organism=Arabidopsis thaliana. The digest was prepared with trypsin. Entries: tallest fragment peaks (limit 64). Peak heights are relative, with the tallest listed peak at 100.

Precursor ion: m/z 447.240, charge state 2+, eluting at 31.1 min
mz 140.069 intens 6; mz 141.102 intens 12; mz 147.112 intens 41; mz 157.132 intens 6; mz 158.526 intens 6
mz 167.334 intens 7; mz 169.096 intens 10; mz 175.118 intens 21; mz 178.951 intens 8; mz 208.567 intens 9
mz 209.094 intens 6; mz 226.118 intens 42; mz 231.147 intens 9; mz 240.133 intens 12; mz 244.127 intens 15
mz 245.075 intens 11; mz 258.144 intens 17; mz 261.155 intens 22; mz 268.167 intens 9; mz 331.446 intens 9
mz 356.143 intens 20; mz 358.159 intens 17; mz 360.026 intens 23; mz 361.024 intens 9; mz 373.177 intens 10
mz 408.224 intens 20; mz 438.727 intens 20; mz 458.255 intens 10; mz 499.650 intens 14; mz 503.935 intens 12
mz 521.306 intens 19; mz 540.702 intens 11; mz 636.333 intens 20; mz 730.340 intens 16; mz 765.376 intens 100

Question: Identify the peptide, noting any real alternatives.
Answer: KEDIFNK - near certain, 99%

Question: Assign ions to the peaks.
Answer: 147.112 is y1, 261.155 is y2, 408.224 is y3, 521.306 is y4, 636.333 is y5, 765.376 is y6, 258.144 is b2, 244.127 is y2-NH3, 240.133 is b2-H2O, 356.143 is b3-NH3, 730.340 is b6-NH3, 438.727 is precursor-NH3^2, 245.075 is ED internal, 358.159 is EDI internal

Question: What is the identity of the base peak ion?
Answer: m/z 765.376 corresponds to y6, i.e. the last 6 residues (EDIFNK), charge 1+.

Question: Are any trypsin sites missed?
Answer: Cleavage was missed after K1, for a total of 1.